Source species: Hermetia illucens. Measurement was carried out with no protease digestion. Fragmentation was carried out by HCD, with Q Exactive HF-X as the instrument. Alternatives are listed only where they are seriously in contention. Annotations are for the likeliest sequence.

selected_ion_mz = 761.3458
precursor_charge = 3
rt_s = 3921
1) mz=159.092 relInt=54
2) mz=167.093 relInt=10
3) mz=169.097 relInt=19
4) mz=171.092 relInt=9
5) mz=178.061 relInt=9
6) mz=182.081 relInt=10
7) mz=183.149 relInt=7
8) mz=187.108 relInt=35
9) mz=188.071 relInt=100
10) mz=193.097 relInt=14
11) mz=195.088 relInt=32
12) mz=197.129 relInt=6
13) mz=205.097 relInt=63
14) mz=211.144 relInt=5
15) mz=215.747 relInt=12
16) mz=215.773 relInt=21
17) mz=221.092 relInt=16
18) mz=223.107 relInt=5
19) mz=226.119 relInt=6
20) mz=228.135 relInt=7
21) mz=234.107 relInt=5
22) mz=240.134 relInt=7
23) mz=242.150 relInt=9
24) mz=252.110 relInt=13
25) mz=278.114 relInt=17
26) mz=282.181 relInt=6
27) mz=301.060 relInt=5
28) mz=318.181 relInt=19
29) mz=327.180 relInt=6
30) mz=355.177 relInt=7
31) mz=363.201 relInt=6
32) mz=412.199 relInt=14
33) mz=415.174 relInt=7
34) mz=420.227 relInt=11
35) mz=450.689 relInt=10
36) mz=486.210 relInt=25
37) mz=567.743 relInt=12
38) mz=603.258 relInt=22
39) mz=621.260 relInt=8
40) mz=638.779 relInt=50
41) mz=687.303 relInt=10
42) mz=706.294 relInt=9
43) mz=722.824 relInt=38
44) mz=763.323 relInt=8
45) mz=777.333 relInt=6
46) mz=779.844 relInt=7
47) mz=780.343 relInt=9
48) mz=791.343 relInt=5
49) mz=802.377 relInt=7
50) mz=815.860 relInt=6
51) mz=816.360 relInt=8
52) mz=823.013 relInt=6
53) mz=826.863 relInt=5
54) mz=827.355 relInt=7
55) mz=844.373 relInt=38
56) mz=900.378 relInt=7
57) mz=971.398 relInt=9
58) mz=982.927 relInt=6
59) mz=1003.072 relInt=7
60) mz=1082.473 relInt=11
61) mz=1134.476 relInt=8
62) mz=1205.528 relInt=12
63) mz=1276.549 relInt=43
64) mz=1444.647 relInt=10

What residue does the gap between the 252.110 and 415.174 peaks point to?
The spacing comes out at 163.064. That corresponds to tyrosine (Y), residue mass 163.063.

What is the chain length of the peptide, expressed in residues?
The peptide has 22 residues.

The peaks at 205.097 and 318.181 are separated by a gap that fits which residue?
The spacing comes out at 113.084. That corresponds to leucine or isoleucine (L/I), residue mass 113.084.

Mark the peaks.
y(1)+ 205.097 | y(2)+ 318.181 | b(2)+ 195.088 | b(3)+ 252.110 | b(4)+ 415.174 | b(5)+ 486.210 | b(7)+ 706.294 | b(8)+ 763.323 | b(9)+ 900.378 | b(9)++ 450.689 | b(11)+ 1134.476 | b(11)++ 567.743 | b(12)+ 1205.528 | b(12)++ 603.258 | b(13)+ 1276.549 | b(13)++ 638.779 | b(14)++ 687.303 | b(15)+ 1444.647 | b(15)++ 722.824 | b(16)++ 815.860 | b(17)++ 844.373 | b(20)++ 982.927 | a(2)+ 167.093 | internal-AP 169.097 | internal-GY-CO 193.097 | internal-GY 221.092 | internal-GGL 228.135 | internal-AAP 240.134 | internal-GYG 278.114 | internal-PAW 355.177 | internal-PAWG 412.199 | immonium W 159.092 | b(16)++ iso1 816.360

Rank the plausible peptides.
GHGYAGYGHAYAAPAWGYGGLW [confident]

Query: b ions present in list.
b2, b3, b4, b5, b7, b8, b9, b11, b12, b13, b14, b15, b16, b17 and b20.